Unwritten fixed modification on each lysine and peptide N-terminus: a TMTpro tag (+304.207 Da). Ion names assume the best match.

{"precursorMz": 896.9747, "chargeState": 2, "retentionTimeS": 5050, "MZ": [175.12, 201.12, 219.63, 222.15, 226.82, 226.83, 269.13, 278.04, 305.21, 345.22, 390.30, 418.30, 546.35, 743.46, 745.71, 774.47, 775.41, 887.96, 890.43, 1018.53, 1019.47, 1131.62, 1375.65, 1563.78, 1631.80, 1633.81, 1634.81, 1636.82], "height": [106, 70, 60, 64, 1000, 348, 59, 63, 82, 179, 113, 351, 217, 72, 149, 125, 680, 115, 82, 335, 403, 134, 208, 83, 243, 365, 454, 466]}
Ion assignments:
y1+: 175.12
intact tag: 305.21
y3+: 345.22
a1+: 390.30
b1+: 418.30
b2+: 546.35
b4+: 774.47
y7+: 775.41
p-H2O++: 887.96
y8+: 890.43
b6+: 1018.53
y9+: 1019.47
b7+: 1131.62
y12+: 1375.65
Peptide call: LQIDEDLMGELGR 99%
Modified residues: only the fixed ones
Elemental formula: C70[13C]7H130N18[15N]2O26S
Calculated mass: 1791.9361 Da
Explained intensity: 47%
Bond coverage: 8 of 12
Protein's organism: Bdellovibrio bacteriovorus

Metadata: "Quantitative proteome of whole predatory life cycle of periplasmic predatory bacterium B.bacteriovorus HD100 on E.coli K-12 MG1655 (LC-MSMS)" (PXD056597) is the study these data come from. The sample comes from Bdellovibrio bacteriovorus HD100. Conditions of this sample: strain: HD100 and K-12 MG1655; material: cell pellet; genotype: wild type; medium: Ca/HEPES buffer. The proteins had been digested by trypsin. Analysis was carried out on Orbitrap Fusion Lumos.